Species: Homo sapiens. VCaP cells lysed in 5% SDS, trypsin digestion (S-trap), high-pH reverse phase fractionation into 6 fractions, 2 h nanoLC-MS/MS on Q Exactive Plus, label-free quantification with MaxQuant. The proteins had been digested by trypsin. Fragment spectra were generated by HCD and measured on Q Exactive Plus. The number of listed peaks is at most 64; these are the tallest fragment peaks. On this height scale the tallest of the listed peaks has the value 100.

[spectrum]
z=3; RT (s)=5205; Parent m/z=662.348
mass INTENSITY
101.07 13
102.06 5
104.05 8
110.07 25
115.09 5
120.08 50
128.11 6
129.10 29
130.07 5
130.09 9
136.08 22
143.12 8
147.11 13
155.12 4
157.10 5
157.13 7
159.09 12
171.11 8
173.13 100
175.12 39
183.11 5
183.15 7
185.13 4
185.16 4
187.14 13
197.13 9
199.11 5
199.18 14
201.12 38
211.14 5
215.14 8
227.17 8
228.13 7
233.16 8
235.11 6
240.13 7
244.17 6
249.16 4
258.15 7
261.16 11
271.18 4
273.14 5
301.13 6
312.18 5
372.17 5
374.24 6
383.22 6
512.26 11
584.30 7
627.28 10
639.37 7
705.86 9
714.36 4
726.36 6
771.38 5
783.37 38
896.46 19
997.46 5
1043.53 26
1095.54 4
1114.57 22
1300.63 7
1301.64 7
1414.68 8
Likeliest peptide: TVLGSINWAFLGVDEAHR (near certain)
Calculated monoisotopic mass: 1984.0167 Da; Bonds covered: 13 of 17; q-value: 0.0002; Protein match: Chromodomain-helicase-DNA-binding protein 2 (CHD2, O14647); Location: 604-621; Protein's organism: Homo sapiens; Observed mass: 1984.022 Da; Order not fixed by the main ion series: T1-V2, L3-I6
Marked peaks: immonium E at 102.06, immonium H at 110.07, immonium F at 120.08, GV-CO internal at 129.10, LG-CO internal at 143.12, GV internal at 157.10, immonium W at 159.09, LG internal at 171.11, a2 at 173.13, y1 at 175.12, b2-H2O at 183.11, b2 at 201.12, IN internal at 228.13, FL-CO internal at 233.16, LGS-H2O internal at 240.13, LGS internal at 258.15, FL internal at 261.16, NW-CO internal at 273.14, NW internal at 301.13, y2 at 312.18, y3 at 383.22, y4 at 512.26, y5 at 627.28, y6 at 726.36, y7 at 783.37, y8 at 896.46, y9 at 1043.53, y10 at 1114.57, y11 at 1300.63, y11 iso1 at 1301.64, y12 at 1414.68